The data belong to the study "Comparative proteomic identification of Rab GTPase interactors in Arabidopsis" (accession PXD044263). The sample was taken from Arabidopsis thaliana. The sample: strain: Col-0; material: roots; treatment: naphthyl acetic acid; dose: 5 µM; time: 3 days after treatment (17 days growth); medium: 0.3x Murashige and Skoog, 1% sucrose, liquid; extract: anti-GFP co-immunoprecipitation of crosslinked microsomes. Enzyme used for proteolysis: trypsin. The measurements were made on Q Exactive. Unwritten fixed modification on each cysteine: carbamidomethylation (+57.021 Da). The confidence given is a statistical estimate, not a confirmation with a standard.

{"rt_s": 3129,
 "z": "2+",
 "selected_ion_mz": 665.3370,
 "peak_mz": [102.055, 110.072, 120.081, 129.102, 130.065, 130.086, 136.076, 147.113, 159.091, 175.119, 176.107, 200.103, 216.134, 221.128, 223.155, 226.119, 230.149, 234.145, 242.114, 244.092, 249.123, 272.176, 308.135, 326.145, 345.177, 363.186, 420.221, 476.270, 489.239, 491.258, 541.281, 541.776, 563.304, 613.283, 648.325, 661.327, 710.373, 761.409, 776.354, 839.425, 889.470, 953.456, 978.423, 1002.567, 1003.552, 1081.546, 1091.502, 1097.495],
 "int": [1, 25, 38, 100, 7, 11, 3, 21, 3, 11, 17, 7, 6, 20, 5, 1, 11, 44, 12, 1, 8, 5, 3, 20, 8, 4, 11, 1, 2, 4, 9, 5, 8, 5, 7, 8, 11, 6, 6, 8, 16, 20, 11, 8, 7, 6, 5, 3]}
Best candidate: FTKNEFSLESK (firm)
Mass error: -1.3 ppm
Share of listed intensity explained: 61%
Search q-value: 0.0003
Explained peaks:
129.102	y1-H2O
234.145	y2
120.081	immonium F
147.113	y1
953.456	y8
221.128	a2
130.086	y1-NH3
710.373	y6
230.149	internal TK
541.281	y9++
839.425	y7
563.304	y5
345.177	y3-H2O
249.123	b2
216.134	y2-H2O
1081.546	y9
491.258	b4
363.186	y3
244.092	internal NE
102.055	immonium E
476.270	y4